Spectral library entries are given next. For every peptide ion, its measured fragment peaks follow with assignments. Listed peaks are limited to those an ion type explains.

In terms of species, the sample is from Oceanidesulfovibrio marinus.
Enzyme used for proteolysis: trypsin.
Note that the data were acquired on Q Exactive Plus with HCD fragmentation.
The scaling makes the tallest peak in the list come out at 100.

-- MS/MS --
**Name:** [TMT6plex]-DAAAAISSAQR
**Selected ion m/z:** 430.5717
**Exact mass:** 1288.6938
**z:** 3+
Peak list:
112.087 | 10 [imm(R-NH3)]
158.092 | 15 [y1-NH3]
175.119 | 100 [y1]
230.170 | 31 [cleaved tag]
345.196 | 4 [b1]
374.213 | 4 [y3]
416.232 | 7 [b2]
461.244 | 9 [y4]
487.271 | 9 [b3]
548.278 | 27 [y5]
558.308 | 22 [b4]
629.344 | 22 [b5]
661.362 | 3 [y6]
Probability: 0.99